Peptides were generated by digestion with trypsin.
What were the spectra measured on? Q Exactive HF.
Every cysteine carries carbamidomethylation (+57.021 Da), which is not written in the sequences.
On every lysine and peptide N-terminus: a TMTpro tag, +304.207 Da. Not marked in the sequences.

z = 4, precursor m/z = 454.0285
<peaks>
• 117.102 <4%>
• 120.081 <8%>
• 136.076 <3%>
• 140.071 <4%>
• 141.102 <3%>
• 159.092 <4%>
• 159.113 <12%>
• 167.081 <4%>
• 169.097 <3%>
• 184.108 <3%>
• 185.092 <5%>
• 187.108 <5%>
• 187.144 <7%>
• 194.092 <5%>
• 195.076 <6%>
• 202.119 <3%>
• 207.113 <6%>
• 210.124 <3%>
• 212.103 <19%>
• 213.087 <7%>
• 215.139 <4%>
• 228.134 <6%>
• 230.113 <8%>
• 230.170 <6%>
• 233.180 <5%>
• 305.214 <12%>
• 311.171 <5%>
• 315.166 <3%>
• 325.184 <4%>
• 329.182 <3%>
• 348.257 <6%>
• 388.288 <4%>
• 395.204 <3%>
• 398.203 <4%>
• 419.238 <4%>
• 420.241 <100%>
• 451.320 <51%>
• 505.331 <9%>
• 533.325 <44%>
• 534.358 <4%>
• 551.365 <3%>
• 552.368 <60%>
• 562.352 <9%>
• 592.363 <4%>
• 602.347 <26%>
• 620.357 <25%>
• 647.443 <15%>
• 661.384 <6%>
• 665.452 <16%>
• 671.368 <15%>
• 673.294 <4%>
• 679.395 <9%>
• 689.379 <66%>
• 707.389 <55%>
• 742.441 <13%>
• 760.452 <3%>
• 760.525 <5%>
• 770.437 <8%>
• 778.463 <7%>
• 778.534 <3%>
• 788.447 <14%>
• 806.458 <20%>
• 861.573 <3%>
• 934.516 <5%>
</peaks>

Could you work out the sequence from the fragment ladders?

The precursor at m/z 454.0285, charge 4+, has a neutral mass of 1812.085 Da.

The y ladder begins at 19.018 (water plus a proton) and is read from the C-terminus:
y1 451.320: +432.302 = K(+304.21)
y2 552.368: +101.048 = T
y3 665.452: +113.084 = L/I
y4 778.534: +113.082 = L/I
From the last y ion up to MH+: 1034.56 = residues not identified by this step

Beginning at a proton (1.007), read the b ions from the N-terminus:
b1 420.241: +419.234 = D with the terminal +304.21
b2 533.325: +113.084 = L/I
b3 620.357: +87.032 = S
b4 707.389: +87.032 = S
b5 806.458: +99.069 = V
b6 934.516: +128.058 = Q

Across the two ladders, b 934.516 to the complement of y 778.534: 101.05 = T

With a calculated mass of 1812.085 Da, DLSSVQTLLTK is the matched peptide. The masses do not tell L from I, so that choice is not read from the ladders.

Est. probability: 0.99
Matched peaks: 159.113 (internal SV-CO), 169.097 (internal SV-H2O), 187.108 (internal SV), 187.144 (internal TL-CO), 202.119 (internal QT-CO), 212.103 (internal QT-H2O), 215.139 (internal TL), 228.134 (internal VQ), 230.113 (internal QT), 305.214 (cleaved tag), 311.171 (internal VQT-H2O), 315.166 (internal SVQ), 329.182 (internal VQT), 420.241 (b1), 451.320 (y1), 505.331 (a2), 533.325 (b2), 534.358 (y2-H2O), 552.368 (y2), 592.363 (a3), 602.347 (b3-H2O), 620.357 (b3), 647.443 (y3-H2O), 665.452 (y3), 679.395 (a4), 689.379 (b4-H2O), 707.389 (b4), 760.525 (y4-H2O), 778.463 (a5), 778.534 (y4), 788.447 (b5-H2O), 806.458 (b5), 861.573 (y5-H2O), 934.516 (b6)